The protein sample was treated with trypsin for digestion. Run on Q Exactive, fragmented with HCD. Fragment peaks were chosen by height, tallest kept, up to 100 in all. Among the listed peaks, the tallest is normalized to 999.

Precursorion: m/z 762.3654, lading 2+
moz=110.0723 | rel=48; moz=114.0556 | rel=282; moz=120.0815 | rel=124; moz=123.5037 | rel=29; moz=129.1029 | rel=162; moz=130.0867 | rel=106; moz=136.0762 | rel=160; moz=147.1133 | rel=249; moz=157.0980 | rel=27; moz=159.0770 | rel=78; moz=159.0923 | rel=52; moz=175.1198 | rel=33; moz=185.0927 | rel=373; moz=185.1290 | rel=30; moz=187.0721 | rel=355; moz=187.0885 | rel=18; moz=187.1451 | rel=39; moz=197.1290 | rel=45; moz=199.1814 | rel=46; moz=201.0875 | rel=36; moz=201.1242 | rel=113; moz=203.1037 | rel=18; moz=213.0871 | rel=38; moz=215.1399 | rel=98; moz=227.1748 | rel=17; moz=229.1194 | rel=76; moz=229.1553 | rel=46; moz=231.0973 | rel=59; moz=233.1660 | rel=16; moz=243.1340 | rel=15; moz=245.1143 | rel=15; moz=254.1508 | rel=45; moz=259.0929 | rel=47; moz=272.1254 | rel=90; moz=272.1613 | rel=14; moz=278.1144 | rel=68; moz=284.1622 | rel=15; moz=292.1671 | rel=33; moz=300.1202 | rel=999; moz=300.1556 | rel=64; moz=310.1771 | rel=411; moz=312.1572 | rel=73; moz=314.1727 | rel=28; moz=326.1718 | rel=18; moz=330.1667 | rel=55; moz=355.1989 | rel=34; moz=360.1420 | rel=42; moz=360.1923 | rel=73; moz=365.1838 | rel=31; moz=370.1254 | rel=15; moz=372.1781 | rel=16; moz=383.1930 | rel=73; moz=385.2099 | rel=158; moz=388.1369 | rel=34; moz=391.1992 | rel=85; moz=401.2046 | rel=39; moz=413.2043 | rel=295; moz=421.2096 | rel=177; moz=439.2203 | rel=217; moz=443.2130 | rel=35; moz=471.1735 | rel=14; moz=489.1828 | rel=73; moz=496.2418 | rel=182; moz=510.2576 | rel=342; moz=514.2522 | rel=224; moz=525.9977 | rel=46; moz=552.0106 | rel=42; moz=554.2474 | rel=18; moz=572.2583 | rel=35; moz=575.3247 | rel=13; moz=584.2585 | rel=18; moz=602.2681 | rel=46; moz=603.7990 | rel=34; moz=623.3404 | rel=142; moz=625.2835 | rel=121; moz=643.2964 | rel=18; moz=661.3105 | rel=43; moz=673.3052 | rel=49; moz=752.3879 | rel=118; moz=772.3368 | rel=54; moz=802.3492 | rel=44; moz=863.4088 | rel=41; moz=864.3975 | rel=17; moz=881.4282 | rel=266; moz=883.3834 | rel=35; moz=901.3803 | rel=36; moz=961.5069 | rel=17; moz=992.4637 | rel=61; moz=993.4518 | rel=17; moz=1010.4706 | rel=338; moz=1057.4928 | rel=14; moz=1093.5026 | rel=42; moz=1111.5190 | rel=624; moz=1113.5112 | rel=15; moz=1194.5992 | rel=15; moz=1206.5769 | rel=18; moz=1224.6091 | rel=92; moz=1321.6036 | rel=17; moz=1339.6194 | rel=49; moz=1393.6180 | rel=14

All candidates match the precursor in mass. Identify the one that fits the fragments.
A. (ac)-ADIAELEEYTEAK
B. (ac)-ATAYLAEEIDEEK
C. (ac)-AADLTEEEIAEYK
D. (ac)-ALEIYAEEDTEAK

Pick C, (ac)-AADLTEEEIAEYK. How many b and y ions does each candidate match? 4 for A, 2 for B, 19 for C and 2 for D.

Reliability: 99%
Peak assignments:
m/z 114.0556: b1
m/z 129.1029: y1-H2O
m/z 130.0867: y1-NH3
m/z 136.0762: imm(Y)
m/z 147.1133: y1
m/z 157.0980: a2
m/z 159.0770: int AD-CO
m/z 185.0927: b2
m/z 185.1290: int IA
m/z 187.0721: int AD
m/z 187.1451: int LT-CO
m/z 197.1290: int LT-H2O
m/z 201.0875: int AE
m/z 201.1242: int DL-CO
m/z 203.1037: int TE-CO
m/z 213.0871: int TE-H2O
m/z 215.1399: int LT
m/z 229.1194: int DL
m/z 231.0973: int TE
m/z 243.1340: int EI
m/z 259.0929: int EE
m/z 272.1254: a3
m/z 292.1671: y2-H2O
m/z 300.1202: b3
m/z 300.1556: int ADL
m/z 310.1771: y2
m/z 312.1572: int DLT-H2O
m/z 314.1727: int EIA
m/z 330.1667: int DLT
m/z 360.1420: int TEE
m/z 370.1254: int EEE-H2O
m/z 372.1781: int EEI
m/z 385.2099: a4
m/z 388.1369: int EEE
m/z 401.2046: int ADLT
m/z 413.2043: b4
m/z 421.2096: y3-H2O
m/z 439.2203: y3
m/z 443.2130: int EEIA
m/z 489.1828: int TEEE
m/z 496.2418: b5-H2O
m/z 510.2576: y4
m/z 514.2522: b5
m/z 603.7990: y10-H2O 2+
m/z 623.3404: y5
m/z 625.2835: b6-H2O
m/z 643.2964: b6
m/z 661.3105: y11-H2O 2+
m/z 752.3879: y6
m/z 772.3368: b7
m/z 864.3975: y7-NH3
m/z 881.4282: y7
m/z 901.3803: b8
m/z 992.4637: y8-H2O
m/z 993.4518: y8-NH3
m/z 1010.4706: y8
m/z 1093.5026: y9-H2O
m/z 1111.5190: y9
m/z 1224.6091: y10
m/z 1339.6194: y11